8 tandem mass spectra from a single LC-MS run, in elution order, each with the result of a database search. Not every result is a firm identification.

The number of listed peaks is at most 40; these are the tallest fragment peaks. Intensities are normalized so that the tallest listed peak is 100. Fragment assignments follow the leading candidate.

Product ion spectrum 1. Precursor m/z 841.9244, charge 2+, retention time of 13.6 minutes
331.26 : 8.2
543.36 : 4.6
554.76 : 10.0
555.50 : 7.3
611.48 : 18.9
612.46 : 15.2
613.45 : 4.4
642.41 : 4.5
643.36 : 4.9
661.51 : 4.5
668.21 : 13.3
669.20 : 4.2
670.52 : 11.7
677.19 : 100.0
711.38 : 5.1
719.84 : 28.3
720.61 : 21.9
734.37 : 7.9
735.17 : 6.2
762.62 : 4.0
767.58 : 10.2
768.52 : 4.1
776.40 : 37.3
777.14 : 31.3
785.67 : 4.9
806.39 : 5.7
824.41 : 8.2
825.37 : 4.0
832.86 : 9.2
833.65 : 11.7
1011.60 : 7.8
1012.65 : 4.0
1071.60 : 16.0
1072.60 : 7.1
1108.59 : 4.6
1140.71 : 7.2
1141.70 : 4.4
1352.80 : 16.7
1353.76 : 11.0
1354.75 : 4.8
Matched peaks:
- 677.19: y11++
- 776.40: b13++
- 719.84: b12++
- 1352.80: y11+
- 1071.60: b9+
- 612.46: y5+
- 668.21: y11-H2O++
- 670.52: b11++
- 1353.76: y11+ M+1
- 767.58: b13-H2O++
- 832.86: parent-H2O++
- 331.26: b3+
- 734.37: y12++
- 1011.60: y8+
- 1140.71: y9+
- 1072.60: b9+ M+1
- 543.36: b5+
- 1141.70: y9+ M+1
- 613.45: y5+ M+1
- 1012.65: y8+ M+1
Candidate: SKDPN(+0.98)EKRDHMVLL
Estimated confidence: high
Next best: none close
PTMs: deamidation on N5 | Monoisotopic mass: 1681.8458 Da | Order taken from the database: S1-K2, P4-N5, K7-D9, H10-M11

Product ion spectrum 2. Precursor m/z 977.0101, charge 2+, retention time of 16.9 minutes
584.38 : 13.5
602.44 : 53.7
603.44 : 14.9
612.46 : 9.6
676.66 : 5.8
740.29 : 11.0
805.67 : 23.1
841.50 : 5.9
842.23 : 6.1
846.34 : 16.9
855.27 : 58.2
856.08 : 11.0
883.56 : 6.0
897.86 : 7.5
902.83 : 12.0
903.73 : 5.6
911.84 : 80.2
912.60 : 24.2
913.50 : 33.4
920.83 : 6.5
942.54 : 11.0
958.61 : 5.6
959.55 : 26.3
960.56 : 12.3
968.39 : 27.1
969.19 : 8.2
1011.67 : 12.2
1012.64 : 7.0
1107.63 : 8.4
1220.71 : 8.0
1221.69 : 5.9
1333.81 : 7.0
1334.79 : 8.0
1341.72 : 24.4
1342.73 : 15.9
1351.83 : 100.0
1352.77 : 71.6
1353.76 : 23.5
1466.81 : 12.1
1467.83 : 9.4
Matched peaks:
- 1351.83: y11+
- 911.84: b16++
- 1352.77: y11+ M+1
- 855.27: b15++
- 602.44: b6+
- 968.39: parent-H2O++
- 1341.72: b12+
- 805.67: b14++
- 1342.73: b12+ M+1
- 603.44: b6+ M+1
- 584.38: b6-H2O+
- 1011.67: y8+
- 1466.81: y12+
- 942.54: b9+
- 612.46: y5+
- 1467.83: y12+ M+1
- 1334.79: y11-NH3+
- 1333.81: y11-H2O+
- 1012.64: y8+ M+1
- 883.56: y7+
- 841.50: y14++
- 676.66: y11++
Candidate: SALSKDPNEKRDHMVLL
Estimated confidence: very high
Next best: none close
PTMs: none | Monoisotopic mass: 1952.0149 Da | Specificity: one end was not made by the enzyme | Order taken from the database: S1-L3, S4-K5, P7-E9, R11-D12, H13-M14

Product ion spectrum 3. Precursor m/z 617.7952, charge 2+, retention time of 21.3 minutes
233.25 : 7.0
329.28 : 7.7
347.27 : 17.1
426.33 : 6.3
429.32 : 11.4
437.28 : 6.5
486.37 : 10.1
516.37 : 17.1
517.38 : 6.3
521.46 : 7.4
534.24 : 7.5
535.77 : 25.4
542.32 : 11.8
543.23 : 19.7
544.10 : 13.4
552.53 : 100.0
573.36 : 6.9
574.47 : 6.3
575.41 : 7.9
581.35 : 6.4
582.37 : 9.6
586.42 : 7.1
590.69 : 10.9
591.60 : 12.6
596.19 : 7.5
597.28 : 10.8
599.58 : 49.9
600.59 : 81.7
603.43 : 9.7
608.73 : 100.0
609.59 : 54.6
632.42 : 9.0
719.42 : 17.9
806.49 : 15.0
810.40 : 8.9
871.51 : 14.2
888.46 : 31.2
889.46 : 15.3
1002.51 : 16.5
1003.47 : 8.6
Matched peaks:
- 608.73: parent-H2O++
- 888.46: b9+
- 719.42: y7+
- 347.27: y3+
- 516.37: b5+
- 1002.51: b10+
- 889.46: b9+ M+1
- 806.49: y8+
- 871.51: b9-NH3+
- 429.32: b4+
- 603.43: b6+
- 632.42: y6+
- 1003.47: b10+ M+1
- 575.41: y5+
- 329.28: y3-H2O+
- 586.42: b6-NH3+
- 233.25: y2+
- 517.38: b5+ M+1
Candidate: QQTASSGN(+0.98)LNTL
Estimated confidence: high
Next best: none close
PTMs: deamidation on N8 | Monoisotopic mass: 1233.5837 Da | Order taken from the database: Q1-A4, N8-L9, T11-L12

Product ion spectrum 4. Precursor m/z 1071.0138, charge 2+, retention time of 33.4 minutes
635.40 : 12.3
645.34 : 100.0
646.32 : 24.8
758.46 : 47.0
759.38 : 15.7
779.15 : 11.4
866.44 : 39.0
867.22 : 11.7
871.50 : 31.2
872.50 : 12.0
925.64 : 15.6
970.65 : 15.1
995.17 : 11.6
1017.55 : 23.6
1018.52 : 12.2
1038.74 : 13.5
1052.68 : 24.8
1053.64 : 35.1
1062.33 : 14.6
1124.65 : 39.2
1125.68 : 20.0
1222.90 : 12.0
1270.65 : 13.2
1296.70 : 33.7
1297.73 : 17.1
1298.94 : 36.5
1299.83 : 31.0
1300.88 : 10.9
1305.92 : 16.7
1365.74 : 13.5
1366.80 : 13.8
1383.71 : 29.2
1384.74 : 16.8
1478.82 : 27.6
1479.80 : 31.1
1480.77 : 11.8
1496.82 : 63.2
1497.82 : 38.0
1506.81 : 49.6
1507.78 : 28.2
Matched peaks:
- 645.34: y5+
- 1496.82: b14+
- 1506.81: y14+
- 758.46: y6+
- 1124.65: y10+
- 1497.82: b14+ M+1
- 1296.70: y12+
- 871.50: y7+
- 1479.80: b14-NH3+
- 1383.71: b13+
- 1507.78: y14+ M+1
- 1478.82: b14-H2O+
- 646.32: y5+ M+1
- 1017.55: b9+
- 1125.68: y10+ M+1
- 1297.73: y12+ M+1
- 1384.74: b13+ M+1
- 759.38: y6+ M+1
- 925.64: y17++
- 970.65: y8+
- 1062.33: parent-H2O++
- 1366.80: b13-NH3+
- 1365.74: b13-H2O+
- 1270.65: b12+
- 635.40: b5+
- 1018.52: b9+ M+1
- 872.50: y7+ M+1
- 1480.77: b14-NH3+ M+1
Candidate: YQQNTPIGDGPVLLPDNHY
Estimated confidence: high
Next best: none close
PTMs: none | Monoisotopic mass: 2140.0225 Da | Specificity: one end was not made by the enzyme | Order taken from the database: Y1-Q2, Q3-T5, P6-I7, G8-D9, G10-P11, P15-Y19

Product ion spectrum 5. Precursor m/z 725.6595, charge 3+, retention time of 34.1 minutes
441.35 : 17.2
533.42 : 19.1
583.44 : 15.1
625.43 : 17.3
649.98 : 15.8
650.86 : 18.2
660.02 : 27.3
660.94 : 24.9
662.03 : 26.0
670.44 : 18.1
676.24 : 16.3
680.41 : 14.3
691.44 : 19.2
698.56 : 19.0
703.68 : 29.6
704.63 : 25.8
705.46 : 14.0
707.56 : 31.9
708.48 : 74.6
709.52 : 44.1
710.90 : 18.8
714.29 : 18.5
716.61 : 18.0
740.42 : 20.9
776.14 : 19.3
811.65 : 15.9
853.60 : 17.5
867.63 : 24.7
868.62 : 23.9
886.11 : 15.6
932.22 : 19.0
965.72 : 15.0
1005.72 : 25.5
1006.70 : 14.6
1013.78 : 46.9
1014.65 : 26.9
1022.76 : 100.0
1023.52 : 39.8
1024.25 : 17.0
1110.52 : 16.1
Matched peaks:
- 1022.76: y18++
- 703.68: y12++
- 662.03: b12++
- 1005.72: b18++
- 740.42: y6+
- 776.14: b14++
- 533.42: y9++
- 932.22: b17++
- 853.60: y7+
- 625.43: y5+
- 441.35: y3+
- 1110.52: b10+
- 811.65: b15++
- 886.11: y15++
Candidate: MN(+0.98)GTLDHPDQPDLDAIKM(+15.99)F
Estimated confidence: moderate
Next best: MNGTLDHPDQ(+0.98)PDLDAIKM(+15.99)F (very low)

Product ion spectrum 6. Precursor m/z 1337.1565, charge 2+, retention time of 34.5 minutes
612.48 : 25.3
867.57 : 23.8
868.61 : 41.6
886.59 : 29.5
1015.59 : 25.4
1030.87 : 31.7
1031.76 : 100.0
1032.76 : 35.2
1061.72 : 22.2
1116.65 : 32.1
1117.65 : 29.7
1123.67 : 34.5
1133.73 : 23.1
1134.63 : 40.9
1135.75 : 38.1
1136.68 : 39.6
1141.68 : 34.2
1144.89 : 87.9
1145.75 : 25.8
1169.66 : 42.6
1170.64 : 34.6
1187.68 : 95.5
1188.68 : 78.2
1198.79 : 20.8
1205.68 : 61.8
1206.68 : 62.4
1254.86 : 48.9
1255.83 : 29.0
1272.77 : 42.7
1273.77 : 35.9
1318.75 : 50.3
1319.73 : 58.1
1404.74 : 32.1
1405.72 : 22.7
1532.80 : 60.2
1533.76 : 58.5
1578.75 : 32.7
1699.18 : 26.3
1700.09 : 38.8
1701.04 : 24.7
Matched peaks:
- 1532.80: y16+
- 1533.76: y16+ M+1
- 1254.86: b25++
- 1123.67: b10-H2O+
- 1141.68: b10+
- 1404.74: y14+
- 1405.72: y14+ M+1
- 1061.72: y10+
- 1198.79: b11+
Candidate: NQN(+0.98)LLTQQSIGAAGSQKEGPEGANLF
Estimated confidence: very low
Next best: N(+0.98)QNLLTQQSIGAAGSQKEGPEGANLF (very low); NQNLLTQ(+0.98)QSIGAAGSQKEGPEGANLF (very low); NQNLLTQQ(+0.98)SIGAAGSQKEGPEGANLF (very low)

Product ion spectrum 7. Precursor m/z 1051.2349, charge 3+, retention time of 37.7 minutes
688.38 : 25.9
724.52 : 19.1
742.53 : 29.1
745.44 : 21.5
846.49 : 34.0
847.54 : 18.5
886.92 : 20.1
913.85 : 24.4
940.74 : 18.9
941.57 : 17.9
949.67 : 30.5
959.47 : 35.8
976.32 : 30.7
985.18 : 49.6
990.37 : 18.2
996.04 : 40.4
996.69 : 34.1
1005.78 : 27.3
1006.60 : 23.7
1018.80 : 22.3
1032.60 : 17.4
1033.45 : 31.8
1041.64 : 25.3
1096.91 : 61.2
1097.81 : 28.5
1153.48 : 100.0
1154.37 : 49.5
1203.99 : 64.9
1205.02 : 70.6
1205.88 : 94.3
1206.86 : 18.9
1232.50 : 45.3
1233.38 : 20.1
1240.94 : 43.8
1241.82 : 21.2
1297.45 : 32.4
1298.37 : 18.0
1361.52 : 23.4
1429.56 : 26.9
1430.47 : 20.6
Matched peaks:
- 1153.48: b22++
- 1205.02: y22++
- 1203.99: b23++
- 1096.91: b21++
- 1232.50: b24++
- 1240.94: y23++
- 996.04: b29+++
- 959.47: y9+
- 846.49: y8+
- 1297.45: y24++
- 742.53: b8+
- 1429.56: b28++
- 688.38: y6+
- 1361.52: y25++
- 745.44: y7+
- 886.92: y16++ or b26+++
- 724.52: b8-H2O+ or b15-H2O++
- 847.54: y8+ M+1
Candidate: ASASIKIAPPETPDSKVRMVIITGPPEAQF isolated at M+1
Estimated confidence: high
Next best: none close
PTMs: none | Monoisotopic mass: 3149.6795 Da | Order taken from the database: A1-I5, P9-I21, P25-A28

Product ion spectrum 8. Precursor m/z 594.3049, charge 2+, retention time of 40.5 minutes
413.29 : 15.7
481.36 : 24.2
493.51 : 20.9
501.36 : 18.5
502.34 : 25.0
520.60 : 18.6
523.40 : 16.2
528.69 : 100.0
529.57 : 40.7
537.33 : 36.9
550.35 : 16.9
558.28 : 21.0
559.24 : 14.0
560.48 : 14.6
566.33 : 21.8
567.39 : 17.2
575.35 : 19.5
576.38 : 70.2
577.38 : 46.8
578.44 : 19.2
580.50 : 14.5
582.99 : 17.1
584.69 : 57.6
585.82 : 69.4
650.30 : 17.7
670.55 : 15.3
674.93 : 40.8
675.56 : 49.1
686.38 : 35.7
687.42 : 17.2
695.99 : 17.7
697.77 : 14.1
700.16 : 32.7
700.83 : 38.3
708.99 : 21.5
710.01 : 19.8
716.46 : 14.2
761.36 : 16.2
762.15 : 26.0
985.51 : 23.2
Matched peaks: none made
Candidate: unidentified

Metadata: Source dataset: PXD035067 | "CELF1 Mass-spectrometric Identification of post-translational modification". Derived from Homo sapiens. Sample conditions: strain: MCF-10A; material: cells, GFP-CELF1 immunoprecipitate gel band; genotype: overexpression of GFP-tagged wild-type CELF1; extract: chymotrypsin digest. Proteolytic enzyme: chymotrypsin. Acquired on Orbitrap Fusion Lumos with CID. The fragment scans are low resolution (about ±0.5 m/z).